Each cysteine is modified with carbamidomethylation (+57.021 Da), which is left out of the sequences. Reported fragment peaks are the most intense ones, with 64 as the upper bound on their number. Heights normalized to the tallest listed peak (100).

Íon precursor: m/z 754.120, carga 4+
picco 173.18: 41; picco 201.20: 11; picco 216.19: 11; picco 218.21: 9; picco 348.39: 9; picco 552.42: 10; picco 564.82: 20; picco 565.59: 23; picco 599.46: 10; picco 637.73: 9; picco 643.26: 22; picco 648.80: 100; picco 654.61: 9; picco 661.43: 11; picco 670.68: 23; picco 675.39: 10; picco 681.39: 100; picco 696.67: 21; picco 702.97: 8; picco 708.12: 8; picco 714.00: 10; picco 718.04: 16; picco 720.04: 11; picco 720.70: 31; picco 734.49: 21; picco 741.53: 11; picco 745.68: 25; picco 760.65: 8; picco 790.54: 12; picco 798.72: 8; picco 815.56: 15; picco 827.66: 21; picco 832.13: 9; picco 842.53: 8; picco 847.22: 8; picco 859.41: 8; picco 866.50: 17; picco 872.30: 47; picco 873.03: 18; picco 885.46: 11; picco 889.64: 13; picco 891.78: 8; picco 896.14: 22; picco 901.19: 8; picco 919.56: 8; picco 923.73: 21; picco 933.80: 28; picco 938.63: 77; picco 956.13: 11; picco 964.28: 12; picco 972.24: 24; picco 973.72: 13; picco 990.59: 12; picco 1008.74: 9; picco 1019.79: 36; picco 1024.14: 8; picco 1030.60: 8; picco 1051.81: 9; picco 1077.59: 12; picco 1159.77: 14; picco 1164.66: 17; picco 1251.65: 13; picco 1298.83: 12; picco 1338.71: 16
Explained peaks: 218.21 [y2]; 661.43 [y6]; 790.54 [y7]; 889.64 [y8]; 990.59 [y9]; 1077.59 [y10]; 1164.66 [y11]; 1251.65 [y12]; 1338.71 [y13]; 734.49 [y14^2]; 798.72 [y15^2]; 827.66 [y16^2]; 901.19 [y17^2]; 1008.74 [y20^2]; 1159.77 [y23^2]; 872.30 [y26^3]; 896.14 [y27^3]; 938.63 [y29^3]; 201.20 [b2]; 1298.83 [y26-18^2]; 873.03 [b19-18^2]; 173.18 [a2]
Matches: {"SIGAAPAKSQSASGFGEESSSSTVETKVDAK": 0.99}
Elemental formula: C125H205N35O51
Explained intensity: 36%
Backbone bonds with an ion: 18 of 30
Source protein: Cytoskeleton-associated protein 5 isoform X1 (CKAP5, A0A6J0U605)
Taxon: Pogona vitticeps
Order taken from the database: S1-I2, G3-A4, P6-K8, S9-S11, A12-G14, T26-D29, A30-K31

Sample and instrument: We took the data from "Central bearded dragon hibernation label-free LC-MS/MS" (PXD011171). The sample derives from Pogona vitticeps. The proteins were cleaved with trypsin. Spectrometer: Orbitrap Fusion Lumos. Low-resolution MS/MS; allow 0.5 m/z on fragment masses.